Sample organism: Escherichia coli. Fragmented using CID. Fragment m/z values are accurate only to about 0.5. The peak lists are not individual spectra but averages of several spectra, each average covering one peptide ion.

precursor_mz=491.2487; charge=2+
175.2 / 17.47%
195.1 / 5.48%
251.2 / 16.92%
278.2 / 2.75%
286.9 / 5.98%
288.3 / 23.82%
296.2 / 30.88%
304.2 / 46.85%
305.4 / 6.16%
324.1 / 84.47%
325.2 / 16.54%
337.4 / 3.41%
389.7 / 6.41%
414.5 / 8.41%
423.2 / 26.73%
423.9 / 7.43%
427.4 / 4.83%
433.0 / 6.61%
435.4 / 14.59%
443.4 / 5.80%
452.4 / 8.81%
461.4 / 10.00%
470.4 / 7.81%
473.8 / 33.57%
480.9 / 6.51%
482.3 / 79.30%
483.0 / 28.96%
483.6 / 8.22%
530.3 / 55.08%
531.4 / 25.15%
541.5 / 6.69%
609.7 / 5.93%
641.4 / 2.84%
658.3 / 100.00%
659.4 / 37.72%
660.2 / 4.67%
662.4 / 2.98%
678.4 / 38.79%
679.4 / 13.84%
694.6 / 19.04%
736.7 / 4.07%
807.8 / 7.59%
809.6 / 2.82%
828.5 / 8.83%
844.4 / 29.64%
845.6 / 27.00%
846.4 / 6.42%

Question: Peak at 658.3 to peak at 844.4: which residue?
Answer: The difference is 186.1, which corresponds to tryptophan (W), residue mass 186.1.

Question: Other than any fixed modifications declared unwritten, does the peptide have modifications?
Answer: Negative.

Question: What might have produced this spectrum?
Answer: HWKPEER 99%

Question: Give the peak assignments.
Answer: 175.2 -> y1; 296.2 -> a2; 304.2 -> y2; 324.1 -> b2; 423.2 -> y6^2; 435.4 -> b3-17; 452.4 -> b3; 482.3 -> parent-18^2; 530.3 -> y4; 641.4 -> y5-17; 658.3 -> y5; 659.4 -> y5 isotope; 678.4 -> b5; 679.4 -> b5 isotope; 844.4 -> y6

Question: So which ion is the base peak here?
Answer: m/z 658.3 is identified as y5, representing the last 5 residues (KPEER), charge 1+.

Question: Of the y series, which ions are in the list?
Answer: y1, y2, y4, y5 and y6.

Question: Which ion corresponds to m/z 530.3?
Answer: The ion at m/z 530.3 is y4, corresponding to the last 4 residues (PEER), charge 1+.